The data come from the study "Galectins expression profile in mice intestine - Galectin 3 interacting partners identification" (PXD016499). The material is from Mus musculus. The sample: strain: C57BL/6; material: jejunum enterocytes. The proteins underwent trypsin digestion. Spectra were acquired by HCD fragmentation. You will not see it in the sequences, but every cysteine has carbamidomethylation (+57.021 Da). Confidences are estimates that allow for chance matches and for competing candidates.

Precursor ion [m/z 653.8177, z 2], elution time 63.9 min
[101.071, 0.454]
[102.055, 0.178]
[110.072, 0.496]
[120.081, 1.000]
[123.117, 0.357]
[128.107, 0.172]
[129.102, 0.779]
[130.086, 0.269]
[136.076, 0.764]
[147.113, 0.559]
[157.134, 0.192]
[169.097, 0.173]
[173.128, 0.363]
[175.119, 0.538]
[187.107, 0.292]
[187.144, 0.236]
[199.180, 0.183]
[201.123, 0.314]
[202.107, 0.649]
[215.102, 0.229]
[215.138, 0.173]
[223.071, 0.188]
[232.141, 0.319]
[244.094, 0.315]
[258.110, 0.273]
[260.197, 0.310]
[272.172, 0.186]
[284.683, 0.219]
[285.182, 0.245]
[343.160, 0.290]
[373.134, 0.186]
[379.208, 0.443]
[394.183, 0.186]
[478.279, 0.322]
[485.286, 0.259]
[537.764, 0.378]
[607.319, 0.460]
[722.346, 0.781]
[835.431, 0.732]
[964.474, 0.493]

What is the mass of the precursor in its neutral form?
Neutral mass: 1305.621 Da; formula: (m/z − 1.00728) × 2.

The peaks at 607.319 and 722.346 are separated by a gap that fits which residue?
Spacing 115.027 -> aspartate (D), residue mass 115.027.

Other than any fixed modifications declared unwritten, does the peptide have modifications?
None to report.

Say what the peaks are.
immonium Q (101.071), immonium E (102.055), immonium F (120.081), y1 (175.119), a2 (187.107), b2 (215.102), y2 (232.141), internal-DQ (244.094), internal-QE (258.110), b3 (343.160), internal-DQE (373.134), y3 (379.208), y4 (478.279), y9-H2O^2+ (537.764), y5 (607.319), y6 (722.346), y7 (835.431), y8 (964.474)

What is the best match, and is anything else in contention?
* VDQELDEVFGR (99%)

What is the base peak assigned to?
m/z: 120.081 | Ion: immonium F | Description: the immonium ion of phenylalanine

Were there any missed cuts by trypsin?
Zero.

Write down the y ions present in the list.
y1, y2, y3, y4, y5, y6, y7 and y8.